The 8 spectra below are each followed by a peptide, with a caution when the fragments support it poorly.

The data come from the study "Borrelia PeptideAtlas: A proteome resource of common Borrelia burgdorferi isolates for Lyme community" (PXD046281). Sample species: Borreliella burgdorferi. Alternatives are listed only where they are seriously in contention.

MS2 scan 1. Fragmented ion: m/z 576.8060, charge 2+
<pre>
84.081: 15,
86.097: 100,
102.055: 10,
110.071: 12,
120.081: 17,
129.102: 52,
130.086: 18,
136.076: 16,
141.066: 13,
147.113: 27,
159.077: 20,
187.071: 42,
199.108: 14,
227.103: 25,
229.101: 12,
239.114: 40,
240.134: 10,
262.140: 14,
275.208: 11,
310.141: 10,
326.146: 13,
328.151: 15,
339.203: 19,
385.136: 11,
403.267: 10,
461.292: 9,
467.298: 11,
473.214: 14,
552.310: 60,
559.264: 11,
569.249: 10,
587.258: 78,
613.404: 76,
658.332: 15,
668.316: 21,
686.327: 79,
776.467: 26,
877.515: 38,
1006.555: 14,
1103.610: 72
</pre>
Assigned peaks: no assignments
Possible peptides: no confident match
Observed mass: 1151.597 Da

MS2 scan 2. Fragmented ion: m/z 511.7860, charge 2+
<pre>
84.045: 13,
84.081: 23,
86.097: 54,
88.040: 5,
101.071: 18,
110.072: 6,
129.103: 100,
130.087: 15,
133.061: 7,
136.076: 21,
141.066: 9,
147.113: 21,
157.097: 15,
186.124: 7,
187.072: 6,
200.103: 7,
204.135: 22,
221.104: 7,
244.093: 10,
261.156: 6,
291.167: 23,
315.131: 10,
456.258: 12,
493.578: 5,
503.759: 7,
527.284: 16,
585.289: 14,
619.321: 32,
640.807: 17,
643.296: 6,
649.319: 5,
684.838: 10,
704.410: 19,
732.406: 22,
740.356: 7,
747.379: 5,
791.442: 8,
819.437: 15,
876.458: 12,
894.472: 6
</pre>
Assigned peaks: no assignments
Possible peptides: unknown
Observed mass: 1021.557 Da

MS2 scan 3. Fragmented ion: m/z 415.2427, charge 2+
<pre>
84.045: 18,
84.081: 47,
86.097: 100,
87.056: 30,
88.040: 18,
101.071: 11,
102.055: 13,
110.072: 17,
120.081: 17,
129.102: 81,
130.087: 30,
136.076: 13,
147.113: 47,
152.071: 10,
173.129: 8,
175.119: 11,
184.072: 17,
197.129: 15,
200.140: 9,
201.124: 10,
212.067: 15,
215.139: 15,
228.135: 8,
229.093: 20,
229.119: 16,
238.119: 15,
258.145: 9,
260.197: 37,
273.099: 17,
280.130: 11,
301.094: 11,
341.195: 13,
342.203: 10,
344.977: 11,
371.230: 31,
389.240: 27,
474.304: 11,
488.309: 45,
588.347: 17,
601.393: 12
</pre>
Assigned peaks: 147.11 [y1] | 260.20 [y2] | 488.31 [y4] | 601.39 [y5] | 229.09 [b2] | 129.10 [y1-H2O] | 130.09 [y1-NH3] | 212.07 [b2-NH3] | 87.06 [a1] | 342.20 [internal-ILN[Deamidated]] | 84.08 [immonium K-NH3] | 86.10 [immonium L/I]
Possible peptides:
#1 NNILN[Deamidated]LK (prob. 0.99)
Observed mass: 828.471 Da

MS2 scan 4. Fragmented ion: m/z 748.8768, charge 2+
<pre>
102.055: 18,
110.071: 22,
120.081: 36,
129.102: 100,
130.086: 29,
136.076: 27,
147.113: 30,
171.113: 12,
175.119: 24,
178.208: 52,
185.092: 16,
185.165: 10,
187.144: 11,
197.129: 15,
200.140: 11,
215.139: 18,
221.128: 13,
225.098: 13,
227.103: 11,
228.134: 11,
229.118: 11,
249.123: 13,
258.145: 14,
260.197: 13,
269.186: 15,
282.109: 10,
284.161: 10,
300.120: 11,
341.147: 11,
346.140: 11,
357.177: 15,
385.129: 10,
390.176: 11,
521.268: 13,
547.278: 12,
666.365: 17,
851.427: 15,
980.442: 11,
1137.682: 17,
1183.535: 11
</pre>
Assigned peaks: no assignments
Possible peptides: no confident match
Observed mass: 1495.739 Da

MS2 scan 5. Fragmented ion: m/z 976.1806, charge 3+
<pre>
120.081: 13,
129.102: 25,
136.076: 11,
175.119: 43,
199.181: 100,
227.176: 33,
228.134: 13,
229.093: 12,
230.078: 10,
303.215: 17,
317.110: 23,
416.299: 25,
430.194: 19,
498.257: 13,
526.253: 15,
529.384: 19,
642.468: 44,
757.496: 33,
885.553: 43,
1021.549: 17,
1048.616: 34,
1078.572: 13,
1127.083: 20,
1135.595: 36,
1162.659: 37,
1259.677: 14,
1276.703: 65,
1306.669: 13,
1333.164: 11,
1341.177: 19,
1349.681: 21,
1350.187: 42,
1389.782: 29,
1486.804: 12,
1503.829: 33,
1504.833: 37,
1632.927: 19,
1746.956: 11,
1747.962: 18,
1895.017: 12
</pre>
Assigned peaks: 175.12 [y1] | 303.22 [y2] | 416.30 [y3] | 529.38 [y4] | 642.47 [y5] | 757.50 [y6] | 885.55 [y7] | 1048.62 [y8] | 1162.66 [y9] | 1276.70 [y10] | 1389.78 [y11] | 1504.83 [y12] | 1632.93 [y13] | 1747.96 [y14] | 1895.02 [y15] | 1021.55 [y16(2+)] | 1078.57 [y17(2+)] | 1135.60 [y18(2+)] | 1306.67 [y21(2+)] | 1350.19 [y22(2+)] | 227.18 [b2] | 1259.68 [y10-NH3] | 1486.80 [y12-H2O] | 1127.08 [y18-NH3(2+)] | 1341.18 [y22-H2O(2+)] | 526.25 [b5-NH3] | 199.18 [a2] | 228.13 [internal-NI] | 229.09 [internal-NN] | 230.08 [internal-DN] | 317.11 [internal-SDN] | 430.19 [internal-ISDN] | 120.08 [immonium F] | 136.08 [immonium Y]
Possible peptides:
#1 LISDNINNFFDKN[Deamidated]INNYQDIIIKR via the M+1 peak (prob. 0.90)
#2 LISDNINN[Deamidated]FFDKNINNYQDIIIKR via the M+1 peak (prob. 0.05)
These differ only in where the modification sits.
Observed mass: 2925.520 Da (M+1 peak)

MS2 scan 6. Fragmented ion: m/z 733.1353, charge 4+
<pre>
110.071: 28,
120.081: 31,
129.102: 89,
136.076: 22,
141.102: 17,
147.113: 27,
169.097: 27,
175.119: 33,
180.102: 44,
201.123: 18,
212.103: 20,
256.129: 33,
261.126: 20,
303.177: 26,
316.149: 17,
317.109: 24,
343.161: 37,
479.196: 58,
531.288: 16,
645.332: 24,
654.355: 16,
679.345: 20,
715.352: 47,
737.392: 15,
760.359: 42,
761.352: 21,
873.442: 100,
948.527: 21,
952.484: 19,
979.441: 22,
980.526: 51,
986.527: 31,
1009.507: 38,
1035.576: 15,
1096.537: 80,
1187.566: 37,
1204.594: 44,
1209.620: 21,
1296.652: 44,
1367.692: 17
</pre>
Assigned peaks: no assignments
Possible peptides: unassigned
Observed mass: 2928.512 Da

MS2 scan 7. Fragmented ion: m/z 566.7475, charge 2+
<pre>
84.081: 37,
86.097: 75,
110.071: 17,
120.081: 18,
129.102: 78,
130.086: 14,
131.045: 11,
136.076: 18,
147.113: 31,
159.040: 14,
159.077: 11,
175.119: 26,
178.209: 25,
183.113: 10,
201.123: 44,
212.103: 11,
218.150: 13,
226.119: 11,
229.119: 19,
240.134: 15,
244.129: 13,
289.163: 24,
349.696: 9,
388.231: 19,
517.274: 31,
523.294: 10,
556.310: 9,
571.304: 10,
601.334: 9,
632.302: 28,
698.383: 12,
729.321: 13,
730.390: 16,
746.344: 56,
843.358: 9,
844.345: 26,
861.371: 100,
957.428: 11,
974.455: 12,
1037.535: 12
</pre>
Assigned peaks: 175.12 [y1] | 289.16 [y2] | 388.23 [y3] | 517.27 [y4] | 632.30 [y5] | 746.34 [y6] | 861.37 [y7] | 974.46 [y8] | 729.32 [y6-NH3] | 844.35 [y7-NH3] | 957.43 [y8-NH3] | 201.12 [internal-LD-CO] | 229.12 [internal-LD] | 86.10 [immonium L/I]
Possible peptides:
#1 [Acetyl]-DLDNDEVNR via the M+1 peak (prob. 0.90)
Observed mass: 1131.480 Da (M+1 peak)

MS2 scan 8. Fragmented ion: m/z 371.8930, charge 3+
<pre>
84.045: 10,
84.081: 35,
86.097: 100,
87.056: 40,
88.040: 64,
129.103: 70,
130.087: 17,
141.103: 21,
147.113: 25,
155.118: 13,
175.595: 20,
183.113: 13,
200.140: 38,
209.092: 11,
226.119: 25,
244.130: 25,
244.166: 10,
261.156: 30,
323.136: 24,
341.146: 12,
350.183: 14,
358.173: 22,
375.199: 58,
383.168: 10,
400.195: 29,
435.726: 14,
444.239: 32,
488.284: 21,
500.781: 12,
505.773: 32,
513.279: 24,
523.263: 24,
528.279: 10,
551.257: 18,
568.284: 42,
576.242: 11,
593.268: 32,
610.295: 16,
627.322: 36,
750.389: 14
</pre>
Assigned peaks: no assignments
Possible peptides: not identified
Observed mass: 1112.657 Da